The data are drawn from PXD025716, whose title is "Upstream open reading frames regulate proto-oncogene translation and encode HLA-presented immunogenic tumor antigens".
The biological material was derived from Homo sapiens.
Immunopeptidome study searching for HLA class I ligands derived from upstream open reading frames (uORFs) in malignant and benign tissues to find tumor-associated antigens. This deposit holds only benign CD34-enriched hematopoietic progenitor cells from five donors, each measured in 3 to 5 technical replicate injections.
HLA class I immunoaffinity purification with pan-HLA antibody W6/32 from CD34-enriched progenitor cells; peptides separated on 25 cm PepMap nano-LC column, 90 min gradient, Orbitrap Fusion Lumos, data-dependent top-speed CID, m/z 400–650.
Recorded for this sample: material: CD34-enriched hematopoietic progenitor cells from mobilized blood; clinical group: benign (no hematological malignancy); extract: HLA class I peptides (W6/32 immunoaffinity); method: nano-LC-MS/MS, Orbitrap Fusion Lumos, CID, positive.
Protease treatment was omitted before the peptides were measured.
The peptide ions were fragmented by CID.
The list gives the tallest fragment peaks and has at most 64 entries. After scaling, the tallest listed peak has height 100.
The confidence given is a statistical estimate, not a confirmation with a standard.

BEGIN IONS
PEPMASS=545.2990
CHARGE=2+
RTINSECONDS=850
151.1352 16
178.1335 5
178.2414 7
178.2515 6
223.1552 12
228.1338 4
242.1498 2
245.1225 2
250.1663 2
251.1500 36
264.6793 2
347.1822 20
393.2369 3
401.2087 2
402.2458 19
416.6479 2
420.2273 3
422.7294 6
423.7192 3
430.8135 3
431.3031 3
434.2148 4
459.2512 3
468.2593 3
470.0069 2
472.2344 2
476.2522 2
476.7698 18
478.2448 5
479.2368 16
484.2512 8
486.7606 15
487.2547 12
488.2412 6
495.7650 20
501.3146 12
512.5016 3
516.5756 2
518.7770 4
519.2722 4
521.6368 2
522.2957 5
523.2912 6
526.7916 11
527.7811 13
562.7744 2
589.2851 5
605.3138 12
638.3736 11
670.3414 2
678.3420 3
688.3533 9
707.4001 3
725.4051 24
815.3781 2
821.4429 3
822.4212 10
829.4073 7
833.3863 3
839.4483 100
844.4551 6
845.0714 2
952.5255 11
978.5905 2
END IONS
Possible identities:
* HLNSHVRQV - very high, 99%
Modified residues: none; Chemical formula: C46H76N18O13; Theoretical neutral mass: 1088.5839 Da; Precursor mass error: -0.4 ppm; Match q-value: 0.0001; Protein match: Myc-associated zinc finger protein (MAZ, P56270); Order not shown by the fragments: none
Annotated peaks: y7 839.4483; b2 251.1500; y6 725.4051; b3-H2O 347.1822; y3 402.2458; y8++ 476.7698; b8++ 486.7606; a2 223.1552; y4 501.3146; y8 952.5255; y5 638.3736; y7-NH3 822.4212; b6 688.3533; b7 844.4551; b7++ 422.7294; b5 589.2851; b8-NH3++ 478.2448; y2-H2O 228.1338; b4-H2O 434.2148; y8-NH3++ 468.2593; y7-H2O 821.4429; y7++ 420.2273; internal-HVR 393.2369; y6-H2O 707.4001; b6-H2O 670.3414